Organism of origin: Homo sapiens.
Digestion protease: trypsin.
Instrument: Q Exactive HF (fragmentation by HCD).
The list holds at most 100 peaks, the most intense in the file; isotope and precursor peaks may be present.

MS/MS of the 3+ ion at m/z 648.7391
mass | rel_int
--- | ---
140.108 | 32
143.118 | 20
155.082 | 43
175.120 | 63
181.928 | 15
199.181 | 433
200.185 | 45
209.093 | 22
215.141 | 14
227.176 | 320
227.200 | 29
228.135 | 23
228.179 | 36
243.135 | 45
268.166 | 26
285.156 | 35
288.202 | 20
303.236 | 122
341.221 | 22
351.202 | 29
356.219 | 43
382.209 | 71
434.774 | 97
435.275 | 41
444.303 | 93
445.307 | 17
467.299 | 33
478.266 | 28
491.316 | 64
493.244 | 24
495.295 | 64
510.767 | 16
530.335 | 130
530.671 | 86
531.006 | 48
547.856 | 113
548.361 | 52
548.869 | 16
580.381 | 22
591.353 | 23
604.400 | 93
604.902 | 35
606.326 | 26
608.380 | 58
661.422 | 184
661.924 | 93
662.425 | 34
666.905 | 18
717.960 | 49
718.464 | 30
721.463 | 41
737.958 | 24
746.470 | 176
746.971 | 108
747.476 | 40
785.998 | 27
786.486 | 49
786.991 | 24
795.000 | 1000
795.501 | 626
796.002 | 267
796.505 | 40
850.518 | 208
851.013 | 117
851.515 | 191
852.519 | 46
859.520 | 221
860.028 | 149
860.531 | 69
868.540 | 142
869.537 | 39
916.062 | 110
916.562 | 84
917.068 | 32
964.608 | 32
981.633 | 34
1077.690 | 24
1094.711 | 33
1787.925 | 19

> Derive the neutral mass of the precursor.
Result 1943.195 Da; calc: (m/z − 1.00728) × 3.

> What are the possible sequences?
ILEPGLNILIPVLDRIR
Chance of being right: 99%
Lower-ranked matches: none

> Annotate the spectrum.
175.120: y1 +R
288.202: y2 +I
444.303: y3 +R
868.540: y7
434.774: y7^2
981.633: y8 +I
491.316: y8^2
1094.711: y9 +L
547.856: y9^2
604.400: y10^2 +I
661.422: y11^2 +N
717.960: y12^2 +L
746.470: y13^2 +G
795.000: y14^2 +P
530.335: y14^3
859.520: y15^2 +E
916.062: y16^2 +L
227.176: b2 +IL
356.219: b3 +E
850.518: b8
964.608: y8-NH3
1077.690: y9-NH3
737.958: y13-NH3^2
785.998: y14-H2O^2
786.486: y14-NH3^2
199.181: a2
155.082: int PG
215.141: int LE-CO
228.135: int LN
243.135: int LE
268.166: int PGL
285.156: int GLN
341.221: int LNI
382.209: int PGLN
495.295: int PGLNI
608.380: int PGLNIL
200.185: a2 iso1
228.179: b2 iso1
435.275: y7^2 iso1
445.307: y3 iso1
530.671: y14^3 iso1
531.006: y14^3 iso2
548.361: y9^2 iso1
604.902: y10^2 iso1
661.924: y11^2 iso1
662.425: y11^2 iso2
718.464: y12^2 iso1
746.971: y13^2 iso1
747.476: y13^2 iso2
786.991: y14-NH3^2 iso1
795.501: y14^2 iso1
796.002: y14^2 iso2
796.505: y14^2 iso3
851.515: b8 iso1
852.519: b8 iso2
860.028: y15^2 iso1
860.531: y15^2 iso2
869.537: y7 iso1
916.562: y16^2 iso1
917.068: y16^2 iso2